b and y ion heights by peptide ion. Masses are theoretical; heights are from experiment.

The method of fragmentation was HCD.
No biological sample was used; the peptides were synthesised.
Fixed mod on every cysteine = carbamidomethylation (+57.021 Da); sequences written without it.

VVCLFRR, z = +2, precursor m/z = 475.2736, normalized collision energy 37
<pre>
175.119 , 100 = y1
425.739 , 47 = y6++
751.403 , 29 = y5
376.205 , 28 = y5++
199.144 , 24 = b2
359.175 , 21 = b3
478.288 , 9 = y3
591.373 , 9 = y4
775.428 , 6 = b6
296.190 , 5 = y4++
850.472 , 5 = y6
331.220 , 3 = y2
472.259 , 2 = b4
</pre>

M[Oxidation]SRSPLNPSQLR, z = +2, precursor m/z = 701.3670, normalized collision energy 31
<pre>
175.119 , 100 = y1
924.526 , 93 = y8
600.346 , 79 = y5
802.388 , 65 = b7
1011.558 , 62 = y9
627.849 , 30 = y11++
391.176 , 27 = b3
584.333 , 23 = y10++
714.389 , 22 = y6
1227.615 , 19 = b11
478.208 , 17 = b4
688.345 , 16 = b6
1114.531 , 12 = b10
288.203 , 11 = y2
235.075 , 11 = b2
401.697 , 8 = b7++
986.472 , 8 = b9
</pre>

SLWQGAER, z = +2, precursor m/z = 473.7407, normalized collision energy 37
<pre>
746.358 , 100 = y6
432.220 , 89 = y4
560.279 , 76 = y5
175.119 , 38 = y1
201.123 , 13 = b2
375.199 , 7 = y3
304.162 , 5 = y2
387.203 , 3 = b3
373.683 , 1 = y6++
859.442 , 1 = y7
</pre>

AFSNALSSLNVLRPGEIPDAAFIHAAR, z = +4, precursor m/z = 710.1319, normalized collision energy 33
<pre>
534.783 , 100 = y10++
1068.558 , 73 = y10
974.032 , 63 = y18++
1117.606 , 62 = y21++
219.113 , 52 = b2
867.476 , 49 = y16++
454.252 , 44 = y4
714.405 , 41 = y6
567.336 , 38 = y5
1074.090 , 34 = y20++
856.479 , 28 = y8
491.225 , 28 = b5
745.406 , 27 = y21+++
917.010 , 27 = y17++
785.442 , 25 = y7
1030.574 , 24 = y19++
810.934 , 22 = y15++
428.743 , 19 = y8++
317.193 , 16 = y3
306.145 , 15 = b3
971.506 , 15 = y9
1174.148 , 15 = y22++
716.396 , 15 = y20+++
227.630 , 13 = y4++
687.380 , 13 = b13++
687.385 , 13 = y19+++
357.706 , 12 = y6++
420.188 , 12 = b4
732.883 , 12 = y14++
175.119 , 11 = y1
591.325 , 7 = y11++
1209.666 , 7 = y23++
604.309 , 7 = b6
649.690 , 7 = y18+++
783.101 , 6 = y22+++
284.172 , 6 = y5++
393.224 , 6 = y7++
1464.759 , 5 = y14
246.156 , 4 = y2
691.341 , 4 = b7
540.958 , 4 = y15+++
578.653 , 4 = y16+++
</pre>

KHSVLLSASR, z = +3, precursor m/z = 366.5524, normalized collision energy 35
<pre>
420.220 , 100 = y4
175.119 , 78 = y1
533.304 , 31 = y5
333.188 , 19 = y3
262.151 , 15 = y2
266.161 , 12 = b2
565.346 , 11 = b5
452.262 , 10 = b4
418.753 , 10 = b8++
383.235 , 8 = b7++
353.193 , 6 = b3
646.388 , 4 = y6
283.176 , 3 = b5++
</pre>

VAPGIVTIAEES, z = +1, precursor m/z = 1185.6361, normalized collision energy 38
<pre>
268.166 , 100 = b3
438.271 , 11 = b5
325.187 , 9 = b4
171.113 , 4 = b2
537.340 , 2 = b6
235.092 , 1 = y2
106.050 , 1 = y1
638.387 , 1 = b7
435.172 , 1 = y4
364.135 , 1 = y3
751.471 , 1 = b8
</pre>

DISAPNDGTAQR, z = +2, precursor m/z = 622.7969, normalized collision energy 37
<pre>
858.406 , 100 = y8
532.284 , 48 = y5
1016.476 , 35 = y10
429.707 , 30 = y8++
229.118 , 29 = b2
761.354 , 24 = y7
647.311 , 15 = y6
929.444 , 11 = y9
175.119 , 11 = y1
316.150 , 10 = b3
374.215 , 6 = y3
303.178 , 4 = y2
475.262 , 4 = y4
387.187 , 1 = b4
</pre>

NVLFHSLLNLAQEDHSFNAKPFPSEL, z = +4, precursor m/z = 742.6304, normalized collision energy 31
<pre>
445.229 , 100 = y4
132.102 , 69 = y1
214.119 , 63 = b2
908.929 , 62 = y16++
689.350 , 52 = y6
1038.573 , 52 = b9
924.530 , 42 = b8
327.203 , 31 = b3
811.446 , 22 = b7
873.410 , 21 = y15++
698.362 , 20 = b6
1076.035 , 20 = b19++
1022.492 , 19 = y18++
832.084 , 16 = y22+++
1149.594 , 16 = y10
918.801 , 14 = y24+++
611.330 , 13 = b5
888.483 , 12 = y8
965.471 , 12 = y17++
687.346 , 12 = y12++
809.381 , 12 = y14++
1236.626 , 12 = y11
1151.657 , 11 = b10
1179.092 , 11 = y21++
1002.525 , 11 = y9
817.445 , 10 = y7
519.790 , 10 = b9++
576.332 , 9 = b10++
946.140 , 8 = b25+++
261.145 , 8 = y2
1079.034 , 7 = y19++
592.298 , 7 = y5
</pre>

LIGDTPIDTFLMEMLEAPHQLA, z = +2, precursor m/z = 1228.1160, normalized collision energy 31
<pre>
565.309 , 100 = y5
636.346 , 45 = y6
468.257 , 30 = y4
1269.597 , 28 = y11
227.175 , 20 = b2
1009.514 , 19 = y9
1138.556 , 18 = y10
1955.961 , 16 = y17
500.271 , 15 = b5
878.473 , 15 = y8
1382.681 , 15 = y12
765.378 , 14 = y13++
765.389 , 14 = y7
399.224 , 14 = b4
1529.749 , 11 = y13
1745.824 , 9 = y15
331.198 , 9 = y3
1630.797 , 8 = y14
284.197 , 8 = b3
1073.551 , 7 = b10
597.324 , 7 = b6
825.435 , 6 = b8
710.408 , 5 = b7
926.483 , 4 = b9
1858.908 , 3 = y16
978.484 , 3 = y17++
1186.635 , 2 = b11
</pre>